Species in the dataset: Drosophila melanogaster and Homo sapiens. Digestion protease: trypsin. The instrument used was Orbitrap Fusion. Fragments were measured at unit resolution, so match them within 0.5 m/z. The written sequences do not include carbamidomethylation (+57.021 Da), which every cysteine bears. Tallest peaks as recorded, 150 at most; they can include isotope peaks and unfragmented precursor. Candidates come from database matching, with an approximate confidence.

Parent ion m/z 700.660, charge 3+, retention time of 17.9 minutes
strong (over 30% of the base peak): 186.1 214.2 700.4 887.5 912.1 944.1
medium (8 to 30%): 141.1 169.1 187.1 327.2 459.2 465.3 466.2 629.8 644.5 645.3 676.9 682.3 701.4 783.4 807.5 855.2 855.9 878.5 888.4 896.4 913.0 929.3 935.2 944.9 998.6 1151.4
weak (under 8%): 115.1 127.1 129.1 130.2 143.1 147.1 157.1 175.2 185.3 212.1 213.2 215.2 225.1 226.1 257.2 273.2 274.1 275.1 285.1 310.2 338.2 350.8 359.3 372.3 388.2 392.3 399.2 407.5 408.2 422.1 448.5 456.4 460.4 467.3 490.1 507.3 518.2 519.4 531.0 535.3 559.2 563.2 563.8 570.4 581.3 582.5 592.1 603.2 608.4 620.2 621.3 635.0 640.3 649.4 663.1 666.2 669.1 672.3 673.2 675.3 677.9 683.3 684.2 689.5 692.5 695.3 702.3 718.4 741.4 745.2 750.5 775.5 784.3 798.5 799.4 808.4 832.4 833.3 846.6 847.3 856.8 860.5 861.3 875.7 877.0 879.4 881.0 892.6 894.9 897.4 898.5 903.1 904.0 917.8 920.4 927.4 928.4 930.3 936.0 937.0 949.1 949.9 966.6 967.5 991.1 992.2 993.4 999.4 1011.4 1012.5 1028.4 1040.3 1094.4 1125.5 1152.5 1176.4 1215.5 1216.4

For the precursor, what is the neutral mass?
The value is 2098.958 Da, the product of (m/z − 1.00728) and 3.

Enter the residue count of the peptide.
It contains 17 residues.

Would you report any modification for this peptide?
Yes, list oxidation on M9.

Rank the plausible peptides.
NVLCNFHGM(ox)DLTTDKYR [almost certain]

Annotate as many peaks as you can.
a2 (186.1), b2 (214.2), b3 (327.2), y2 (338.2), a4 (459.2), y3 (466.2), y3 13C (467.3), y4 (581.3), y15 3+ (629.8), y11 2+ (676.9), y5 (682.3), y5 13C (683.3), y6 (783.4), y6 13C (784.3), y13 2+ (807.5), y7-H2O or y14-H2O 2+ (878.5), y14 2+ (887.5), y7 (896.4), y7 13C (897.4), y15-H2O 2+ (935.2), y15 2+ (944.1), y8 (1011.4), y8 13C (1012.5), y10 (1215.5)

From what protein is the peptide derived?
Small ribosomal subunit protein eS1 (RpS3A, P55830, Drosophila melanogaster), residues 98 to 114.

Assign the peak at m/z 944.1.
The signal at m/z 944.1 is annotated y15 2+: the last 15 residues (LCNFHGMDLTTDKYR), charge 2+.

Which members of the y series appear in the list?
y2, y3, y4, y5, y6, y7, y8, y10, y11, y13, y14 and y15.